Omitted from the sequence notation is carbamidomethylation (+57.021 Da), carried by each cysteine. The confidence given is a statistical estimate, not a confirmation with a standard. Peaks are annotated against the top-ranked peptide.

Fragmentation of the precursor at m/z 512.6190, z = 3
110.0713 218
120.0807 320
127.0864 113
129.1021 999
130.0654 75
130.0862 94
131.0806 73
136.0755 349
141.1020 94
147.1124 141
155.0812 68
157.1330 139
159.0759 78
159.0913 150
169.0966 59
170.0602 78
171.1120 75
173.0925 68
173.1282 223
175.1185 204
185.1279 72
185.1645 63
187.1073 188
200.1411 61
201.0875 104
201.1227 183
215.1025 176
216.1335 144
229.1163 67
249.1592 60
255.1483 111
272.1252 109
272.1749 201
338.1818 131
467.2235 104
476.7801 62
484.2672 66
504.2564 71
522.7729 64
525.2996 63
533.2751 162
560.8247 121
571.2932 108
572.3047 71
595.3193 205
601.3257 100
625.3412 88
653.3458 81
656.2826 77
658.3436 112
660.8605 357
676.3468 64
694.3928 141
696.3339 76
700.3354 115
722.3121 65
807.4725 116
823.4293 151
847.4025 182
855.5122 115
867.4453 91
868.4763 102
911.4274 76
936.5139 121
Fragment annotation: y1 +R 175.12, y2 +Y 338.18, y3 +E 467.22, y4 +K 595.32, y5 +V 694.39, y6 +L 807.47, y7 +E 936.51, y8++ +L 525.30, y9++ +A 560.82, y10++ +E 625.34, y11++ +A 660.86, b2 +SK 216.13, int(AEA) 272.13, Imm-Y 136.08
Candidate peptides:
1) SKAEALELVKEYR - almost certain
Modifications: none
Explained intensity: 26%
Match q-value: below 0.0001
Neutral mass: 1534.835 Da

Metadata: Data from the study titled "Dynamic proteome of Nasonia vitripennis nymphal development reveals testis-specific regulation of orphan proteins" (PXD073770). The sample material stems from Nasonia vitripennis. The protein sample was treated with trypsin for digestion. For these measurements the instrument was Q Exactive HF.